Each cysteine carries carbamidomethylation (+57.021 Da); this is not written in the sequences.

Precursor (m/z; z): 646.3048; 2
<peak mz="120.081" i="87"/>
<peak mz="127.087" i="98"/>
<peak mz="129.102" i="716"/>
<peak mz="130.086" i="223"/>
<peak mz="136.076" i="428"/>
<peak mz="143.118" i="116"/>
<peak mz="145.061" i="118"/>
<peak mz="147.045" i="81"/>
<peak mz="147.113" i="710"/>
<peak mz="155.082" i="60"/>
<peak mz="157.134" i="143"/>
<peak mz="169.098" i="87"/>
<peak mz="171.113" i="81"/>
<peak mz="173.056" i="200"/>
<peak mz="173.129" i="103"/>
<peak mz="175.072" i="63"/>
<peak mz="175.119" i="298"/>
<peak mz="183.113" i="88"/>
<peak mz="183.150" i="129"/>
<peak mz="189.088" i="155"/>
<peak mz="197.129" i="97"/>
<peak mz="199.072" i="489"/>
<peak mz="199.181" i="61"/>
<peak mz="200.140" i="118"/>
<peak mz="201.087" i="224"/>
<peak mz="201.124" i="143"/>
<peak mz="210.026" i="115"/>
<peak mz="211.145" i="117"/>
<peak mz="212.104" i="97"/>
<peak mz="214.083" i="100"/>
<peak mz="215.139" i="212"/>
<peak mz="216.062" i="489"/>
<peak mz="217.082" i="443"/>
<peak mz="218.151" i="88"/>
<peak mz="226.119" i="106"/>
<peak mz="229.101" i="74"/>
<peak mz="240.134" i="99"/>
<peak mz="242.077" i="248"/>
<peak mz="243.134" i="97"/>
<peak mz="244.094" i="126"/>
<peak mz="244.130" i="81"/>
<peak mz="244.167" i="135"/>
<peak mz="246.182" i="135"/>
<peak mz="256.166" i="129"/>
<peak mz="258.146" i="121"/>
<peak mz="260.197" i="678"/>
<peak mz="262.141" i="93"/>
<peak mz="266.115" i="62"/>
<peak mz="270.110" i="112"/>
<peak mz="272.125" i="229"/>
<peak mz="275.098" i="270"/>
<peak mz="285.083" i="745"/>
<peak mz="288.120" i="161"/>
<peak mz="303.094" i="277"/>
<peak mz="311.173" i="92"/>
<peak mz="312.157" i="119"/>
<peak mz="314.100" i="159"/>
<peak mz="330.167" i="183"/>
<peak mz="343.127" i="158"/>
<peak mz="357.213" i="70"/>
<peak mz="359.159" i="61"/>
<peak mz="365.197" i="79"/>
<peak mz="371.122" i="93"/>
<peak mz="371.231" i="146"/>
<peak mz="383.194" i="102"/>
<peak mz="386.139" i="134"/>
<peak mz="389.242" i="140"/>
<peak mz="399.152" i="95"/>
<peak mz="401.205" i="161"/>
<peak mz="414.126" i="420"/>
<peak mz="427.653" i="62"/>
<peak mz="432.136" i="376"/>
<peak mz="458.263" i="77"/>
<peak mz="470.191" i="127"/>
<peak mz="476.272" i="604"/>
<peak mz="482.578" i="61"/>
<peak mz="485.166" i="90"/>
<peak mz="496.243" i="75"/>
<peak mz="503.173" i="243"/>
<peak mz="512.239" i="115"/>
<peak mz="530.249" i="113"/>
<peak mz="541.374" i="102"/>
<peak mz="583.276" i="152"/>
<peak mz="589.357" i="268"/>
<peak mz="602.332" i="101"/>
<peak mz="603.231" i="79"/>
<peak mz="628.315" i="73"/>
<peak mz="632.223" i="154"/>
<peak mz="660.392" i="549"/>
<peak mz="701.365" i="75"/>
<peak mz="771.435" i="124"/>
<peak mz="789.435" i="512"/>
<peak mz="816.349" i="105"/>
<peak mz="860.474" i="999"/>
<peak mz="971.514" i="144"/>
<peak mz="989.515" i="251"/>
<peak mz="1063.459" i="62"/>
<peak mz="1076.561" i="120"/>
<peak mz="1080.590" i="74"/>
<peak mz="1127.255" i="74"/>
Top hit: (+43.01)-GDSEAEALSEIK
Reliability: 99%
Elemental formula: C52H86N14O24; Backbone bonds with an ion: 10 of 11; From protein: FK506-binding protein 15 (FKBP15, Q5T1M5); Taxon: Homo sapiens; Precursor neutral mass: 1290.595 Da
Labelled peaks:
147.11	y1
260.20	y2
389.24	y3
476.27	y4
589.36	y5
660.39	y6
789.44	y7
860.47	y8
989.52	y9
216.06	b2
303.09	b3
432.14	b4
503.17	b5
632.22	b6
129.10	y1-H2O
130.09	y1-NH3
371.23	y3-H2O
458.26	y4-H2O
971.51	y9-H2O
285.08	b3-H2O
414.13	b4-H2O
485.17	b5-H2O
275.10	a3
173.13	internal-LS-CO
183.11	internal-LS-H2O
189.09	internal-SE-CO
199.07	internal-SE-H2O
201.09	internal-EA
201.12	internal-LS
215.14	internal-EI-CO
217.08	internal-SE
243.13	internal-EI
270.11	internal-SEA-H2O
272.13	internal-AEA
288.12	internal-SEA
312.16	internal-LSE-H2O
330.17	internal-LSE
401.21	internal-EALS

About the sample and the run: Organism: Homo sapiens. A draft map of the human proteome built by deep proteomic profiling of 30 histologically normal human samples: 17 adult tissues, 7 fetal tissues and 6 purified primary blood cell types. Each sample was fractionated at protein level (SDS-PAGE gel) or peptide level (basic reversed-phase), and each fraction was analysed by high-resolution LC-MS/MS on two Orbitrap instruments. Sample conditions: clinical group: histologically normal; time: adult; material: monocytes; extract: basic reversed-phase peptide fractionation; method: basic reversed-phase fractionation, LTQ Orbitrap Elite; fraction: 07. Proteolysis: trypsin. Peptides were fragmented with HCD.